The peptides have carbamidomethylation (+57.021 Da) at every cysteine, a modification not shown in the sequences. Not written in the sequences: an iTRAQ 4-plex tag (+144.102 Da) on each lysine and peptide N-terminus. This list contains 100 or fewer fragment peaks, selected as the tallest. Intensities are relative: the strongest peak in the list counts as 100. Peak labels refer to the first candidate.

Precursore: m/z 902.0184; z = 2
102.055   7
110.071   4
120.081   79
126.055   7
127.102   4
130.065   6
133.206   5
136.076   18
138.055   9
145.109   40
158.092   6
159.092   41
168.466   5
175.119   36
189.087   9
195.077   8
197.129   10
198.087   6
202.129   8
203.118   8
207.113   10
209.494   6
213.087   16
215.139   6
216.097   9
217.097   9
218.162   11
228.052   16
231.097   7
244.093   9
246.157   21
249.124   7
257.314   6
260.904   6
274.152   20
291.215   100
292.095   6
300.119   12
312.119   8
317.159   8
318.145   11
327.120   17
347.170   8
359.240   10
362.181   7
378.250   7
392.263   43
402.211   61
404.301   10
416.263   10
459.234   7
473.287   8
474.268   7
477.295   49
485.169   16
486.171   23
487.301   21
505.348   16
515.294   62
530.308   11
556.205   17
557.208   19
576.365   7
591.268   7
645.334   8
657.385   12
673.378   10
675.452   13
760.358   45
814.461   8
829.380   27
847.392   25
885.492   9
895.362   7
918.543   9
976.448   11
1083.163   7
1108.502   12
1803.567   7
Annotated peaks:
291.215 → y1 +K
392.263 → y2 +T
505.348 → y3 +I
675.452 → y5 +GL
918.543 → y7 +NE
274.152 → b1 +E
402.211 → b2 +Q
515.294 → b3 +L
814.461 → b5 +WL
885.492 → b6 +A
246.157 → a1
487.301 → a3
102.055 → immonium E
159.092 → immonium W
145.109 → cleaved tag
Putative IDs:
* EQLWLANEGLITK: 0.99
Theoretical neutral mass: 1802.0182 Da | Precursor error: +2.3 ppm | Share of listed intensity explained: 37% | Protein: Ras GTPase-activating-like protein IQGAP1 (Iqgap1, Q9JKF1) | Protein's organism: Mus musculus | Precursor neutral mass: 1802.022 Da

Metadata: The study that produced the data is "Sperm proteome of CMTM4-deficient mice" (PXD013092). The sample originates from Mus musculus. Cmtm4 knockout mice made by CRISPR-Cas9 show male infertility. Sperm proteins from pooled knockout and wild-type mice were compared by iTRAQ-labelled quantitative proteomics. Experimental condition: material: sperm; itraq mix: Cmtm4 knockout and wild type. Proteins were cut into peptides with trypsin. The spectra were recorded on Q Exactive.